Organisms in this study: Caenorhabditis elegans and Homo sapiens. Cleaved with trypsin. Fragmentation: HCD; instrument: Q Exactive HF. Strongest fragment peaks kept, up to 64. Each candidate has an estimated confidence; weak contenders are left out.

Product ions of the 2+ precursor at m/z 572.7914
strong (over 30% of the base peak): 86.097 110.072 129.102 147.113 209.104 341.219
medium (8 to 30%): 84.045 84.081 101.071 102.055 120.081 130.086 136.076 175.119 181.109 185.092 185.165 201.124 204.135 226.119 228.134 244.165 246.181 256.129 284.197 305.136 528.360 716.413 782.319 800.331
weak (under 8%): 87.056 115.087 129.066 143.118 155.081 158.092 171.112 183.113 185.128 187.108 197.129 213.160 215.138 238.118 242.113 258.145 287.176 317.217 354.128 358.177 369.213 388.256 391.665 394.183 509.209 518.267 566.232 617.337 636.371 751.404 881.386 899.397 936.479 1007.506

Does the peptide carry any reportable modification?
Yes, as follows: deamidation on N5.

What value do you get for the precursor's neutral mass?
1143.568 Da, i.e. (m/z − 1.00728) × 2.

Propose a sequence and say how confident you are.
HANAN(+0.98)GFSVVK 0.99

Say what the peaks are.
84.081 imm(K-NH3) | 87.056 imm(N) | 110.072 imm(H) | 120.081 imm(F) | 129.102 y1-H2O | 130.086 y1-NH3 | 147.113 y1 | 181.109 a2 | 187.108 internal SV | 209.104 b2 | 246.181 y2 | 305.136 b3-H2O | 391.665 b8-H2O 2+ | 394.183 b4 | 509.209 b5 | 566.232 b6 | 636.371 y6 | 751.404 y7 | 782.319 b8-H2O | 800.331 b8 | 881.386 b9-H2O | 899.397 b9 | 936.479 y9 | 1007.506 y10

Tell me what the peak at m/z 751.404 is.
The annotation at m/z 751.404 is y7, which stands for the last 7 residues (NGFSVVK), charge 1+.

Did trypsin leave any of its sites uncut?
No missed sites.

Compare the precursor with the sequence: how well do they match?
Error +0.9 ppm vs. calculated m/z 572.7909.